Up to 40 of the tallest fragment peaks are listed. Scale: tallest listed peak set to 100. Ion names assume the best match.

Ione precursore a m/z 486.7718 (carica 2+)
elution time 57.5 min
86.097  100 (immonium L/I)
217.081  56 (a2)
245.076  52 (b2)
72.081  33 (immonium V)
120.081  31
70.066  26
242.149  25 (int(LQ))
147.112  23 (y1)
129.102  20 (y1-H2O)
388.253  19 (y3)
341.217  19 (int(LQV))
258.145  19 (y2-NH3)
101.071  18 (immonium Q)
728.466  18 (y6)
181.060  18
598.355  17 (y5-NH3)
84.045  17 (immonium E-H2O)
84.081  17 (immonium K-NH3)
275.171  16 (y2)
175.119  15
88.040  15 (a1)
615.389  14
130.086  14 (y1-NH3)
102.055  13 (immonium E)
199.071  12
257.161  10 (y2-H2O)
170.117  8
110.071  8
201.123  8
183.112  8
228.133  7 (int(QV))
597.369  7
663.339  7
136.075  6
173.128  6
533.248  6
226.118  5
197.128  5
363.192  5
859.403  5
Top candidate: DELQVIQK (99%)
Bonds covered: 4 of 7
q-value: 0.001
From protein: TRIO and F-actin-binding protein (Triobp, Q99KW3)
Protein positions: 1955-1962
Taxon: Mus musculus
Neutral mass: 971.529 Da

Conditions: This one is from Mus musculus. Sample details: strain: Pkd1 flox/flox; Pax8rtTA; TetOCre; material: primary kidney cell culture; extract: anti-Anks3 immunoprecipitate, 75 kDa gel band. Enzyme used for proteolysis: trypsin. The measurements were made on Q Exactive Plus.